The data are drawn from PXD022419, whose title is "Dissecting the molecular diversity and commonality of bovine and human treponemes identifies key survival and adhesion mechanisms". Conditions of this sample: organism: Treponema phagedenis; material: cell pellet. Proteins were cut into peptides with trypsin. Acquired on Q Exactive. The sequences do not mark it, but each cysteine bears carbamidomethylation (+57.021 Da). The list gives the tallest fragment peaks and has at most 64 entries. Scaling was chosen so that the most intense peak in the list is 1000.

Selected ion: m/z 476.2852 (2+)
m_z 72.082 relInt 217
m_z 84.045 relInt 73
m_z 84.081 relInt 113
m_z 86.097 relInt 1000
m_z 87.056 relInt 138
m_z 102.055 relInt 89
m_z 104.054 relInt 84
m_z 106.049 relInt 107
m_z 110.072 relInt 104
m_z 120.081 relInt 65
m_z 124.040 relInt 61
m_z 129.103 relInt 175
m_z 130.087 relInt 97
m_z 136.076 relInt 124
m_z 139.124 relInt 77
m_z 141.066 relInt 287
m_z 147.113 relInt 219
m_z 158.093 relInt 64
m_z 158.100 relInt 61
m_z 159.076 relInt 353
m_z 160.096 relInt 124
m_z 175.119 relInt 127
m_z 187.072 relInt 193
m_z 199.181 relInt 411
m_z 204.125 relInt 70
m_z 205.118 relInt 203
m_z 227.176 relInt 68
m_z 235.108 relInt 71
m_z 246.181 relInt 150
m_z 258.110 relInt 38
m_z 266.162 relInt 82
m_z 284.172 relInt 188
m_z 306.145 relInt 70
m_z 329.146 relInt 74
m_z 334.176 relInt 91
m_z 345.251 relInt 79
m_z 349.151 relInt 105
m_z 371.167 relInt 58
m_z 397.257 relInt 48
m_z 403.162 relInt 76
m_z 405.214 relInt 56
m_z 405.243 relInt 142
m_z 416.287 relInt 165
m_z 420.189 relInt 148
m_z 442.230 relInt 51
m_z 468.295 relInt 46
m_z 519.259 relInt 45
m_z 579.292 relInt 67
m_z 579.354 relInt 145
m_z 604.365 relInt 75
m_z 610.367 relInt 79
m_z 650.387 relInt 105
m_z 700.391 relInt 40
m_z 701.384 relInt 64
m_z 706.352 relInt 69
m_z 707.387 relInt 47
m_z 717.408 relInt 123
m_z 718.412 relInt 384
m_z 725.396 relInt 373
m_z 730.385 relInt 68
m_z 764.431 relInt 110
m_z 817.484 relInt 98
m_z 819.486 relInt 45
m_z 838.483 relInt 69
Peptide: IIDAAALHK
Reliability: confident, 99%
Other contenders: none in contention
Molecular formula: C43H74N12O12 | Theoretical neutral mass: 950.5549 Da | Precursor mass error: +1.0 ppm | Matched intensity: 39% | Cleavages seen: 7 of 8 | From protein: beta-N-acetylhexosaminidase (FUT82_07365, A0A0B7GSA8)
Annotated peaks: y1 147.113, y2 284.172, y3 397.257, y4 468.295, y6 610.367, y7 725.396, y8 838.483, b2 227.176, y1-H2O 129.103, y1-NH3 130.087, y2-H2O 266.162, y7-H2O 707.387, b7-H2O 650.387, a2 199.181, internal DAA 258.110, internal DAAA 329.146, imm(K-NH3) 84.081, imm(L/I) 86.097, imm(H) 110.072
Probably mixed in: GENAYAVVK, charge 2, m/z 475.75; its peaks: b2 187.072, y2 246.181, y3 345.251, y4 416.287, y5 579.354, y7 764.431